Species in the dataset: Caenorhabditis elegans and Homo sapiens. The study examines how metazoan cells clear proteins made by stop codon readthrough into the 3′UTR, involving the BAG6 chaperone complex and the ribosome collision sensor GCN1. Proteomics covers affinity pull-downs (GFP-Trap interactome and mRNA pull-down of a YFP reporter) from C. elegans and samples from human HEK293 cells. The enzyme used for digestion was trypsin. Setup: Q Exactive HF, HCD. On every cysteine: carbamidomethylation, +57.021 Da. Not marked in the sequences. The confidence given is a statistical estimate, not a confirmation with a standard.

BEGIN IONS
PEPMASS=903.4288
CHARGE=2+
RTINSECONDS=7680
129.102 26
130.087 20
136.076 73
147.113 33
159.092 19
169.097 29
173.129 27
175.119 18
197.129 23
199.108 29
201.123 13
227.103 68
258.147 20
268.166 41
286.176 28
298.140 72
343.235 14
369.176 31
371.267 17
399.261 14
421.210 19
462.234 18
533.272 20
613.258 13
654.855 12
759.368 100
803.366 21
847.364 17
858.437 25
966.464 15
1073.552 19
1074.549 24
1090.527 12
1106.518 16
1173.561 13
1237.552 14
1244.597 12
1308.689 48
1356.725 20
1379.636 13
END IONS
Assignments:
y1-H2O 129.102
y1-NH3 130.087
y1 147.113
immonium W 159.092
a2 173.129
b2 201.123
y2-H2O 258.147
PEA internal 298.140
PEAA internal 369.176
y3 462.234
y4 533.272
PEAWE internal 613.258
y6 759.368
y14^2 803.366
y7 858.437
y9 1090.527
y10-CH4SO 1173.561
y10 1237.552
y11-CH4SO 1244.597
y12 1379.636
Candidate sequences:
1) SLPEAAM(ox)TMVPEAWEK (moderate)
2) SLPEAAMTM(ox)VPEAWEK (very low)
The peaks do not settle the modification site.
Protein: glutamate synthase (NADH) (CELE_W07E11.1, K8F7V7)
Position in protein: 316-331